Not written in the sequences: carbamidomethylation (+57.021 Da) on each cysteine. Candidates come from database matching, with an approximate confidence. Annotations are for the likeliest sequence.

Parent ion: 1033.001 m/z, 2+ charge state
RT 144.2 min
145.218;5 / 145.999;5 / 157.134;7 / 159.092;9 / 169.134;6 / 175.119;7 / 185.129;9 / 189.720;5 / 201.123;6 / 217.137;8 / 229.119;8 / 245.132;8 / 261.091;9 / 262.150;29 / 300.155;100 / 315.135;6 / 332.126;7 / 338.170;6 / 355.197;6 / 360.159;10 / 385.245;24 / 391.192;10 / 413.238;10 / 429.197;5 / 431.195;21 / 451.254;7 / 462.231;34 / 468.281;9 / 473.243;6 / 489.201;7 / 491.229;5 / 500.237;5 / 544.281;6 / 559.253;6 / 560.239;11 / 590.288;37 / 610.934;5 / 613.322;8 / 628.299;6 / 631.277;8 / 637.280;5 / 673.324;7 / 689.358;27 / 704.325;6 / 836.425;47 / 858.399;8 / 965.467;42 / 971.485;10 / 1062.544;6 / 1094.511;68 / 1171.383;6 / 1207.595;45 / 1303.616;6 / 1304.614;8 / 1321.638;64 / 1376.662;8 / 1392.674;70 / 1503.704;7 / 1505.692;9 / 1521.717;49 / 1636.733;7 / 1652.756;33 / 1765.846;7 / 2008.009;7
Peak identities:
y1: 175.119
y2: 262.150
y3: 391.192
y4: 462.231
y5: 590.288
y6: 689.358
y7: 836.425
y8: 965.467
y9: 1094.511
y10: 1207.595
y11: 1321.638
y12: 1392.674
y13: 1521.717
y14: 1652.756
y15: 1765.846
b2: 185.129
b3: 300.155
b4: 413.238
b5: 544.281
b6: 673.324
b8: 858.399
b9: 971.485
y11-18: 1303.616
y11-17: 1304.614
y13-18: 1503.704
a2: 157.134
a4: 385.245
int DL-28: 201.123
int LM-28: 217.137
int DL: 229.119
int LM: 245.132
int ME: 261.091
int MEA: 332.126
int DLM: 360.159
int ADLM: 431.195
int DLME: 489.201
Candidate: LADLMEANLEEFVQAESR
Confidence: 99%
Could also be: none close
Chemical formula: C88H141N23O32S
Share of listed intensity explained: 82%
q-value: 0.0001
From protein: 2-aminomuconic semialdehyde dehydrogenase (ALDH8A1, A0A671W9X5)
Protein positions: 77-94

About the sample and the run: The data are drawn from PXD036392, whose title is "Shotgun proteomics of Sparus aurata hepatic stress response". The sample comes from Sparus aurata. Conditions of this sample: material: liver; trial: net handling; time: 45 days. The sample was digested using trypsin. The data come from Q Exactive.